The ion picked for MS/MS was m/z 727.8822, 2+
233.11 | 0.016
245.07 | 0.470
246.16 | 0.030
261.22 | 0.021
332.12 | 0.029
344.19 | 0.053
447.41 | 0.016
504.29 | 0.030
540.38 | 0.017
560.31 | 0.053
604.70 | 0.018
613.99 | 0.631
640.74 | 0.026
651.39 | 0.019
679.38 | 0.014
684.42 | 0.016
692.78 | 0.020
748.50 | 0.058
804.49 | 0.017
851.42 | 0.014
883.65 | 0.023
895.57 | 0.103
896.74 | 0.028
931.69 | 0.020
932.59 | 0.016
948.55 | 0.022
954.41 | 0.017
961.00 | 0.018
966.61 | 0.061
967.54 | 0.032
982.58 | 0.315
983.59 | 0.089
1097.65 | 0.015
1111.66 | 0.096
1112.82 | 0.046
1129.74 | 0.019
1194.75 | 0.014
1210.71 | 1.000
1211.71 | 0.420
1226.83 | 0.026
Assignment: LDPYAFKLYVPE
Probability: 99%
Theoretical neutral mass: 1453.7493 Da; Bonds covered: 6 of 11; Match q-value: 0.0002; Measured neutral mass: 1453.750 Da
Fragment ions:
245.07 → y2
344.19 → y3
560.31 → b5
613.99 → y10(2+)
748.50 → y6
895.57 → y7
896.74 → y7 iso1
931.69 → b8-NH3
966.61 → y8
967.54 → y8 iso1
1111.66 → b9
1112.82 → b9 iso1
1210.71 → b10
1211.71 → b10 iso1
1226.83 → y10

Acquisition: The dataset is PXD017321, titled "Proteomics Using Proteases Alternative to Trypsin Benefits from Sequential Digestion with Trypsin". Sample organism: Schizosaccharomyces pombe OY26. The sample: strain: oy26; material: whole cell lysate; extract: in-gel digest with GluC. The proteins underwent Glu-C digestion. These are CID spectra acquired on LTQ Orbitrap Elite. Fragment masses are of low resolution, good to about 0.5 m/z.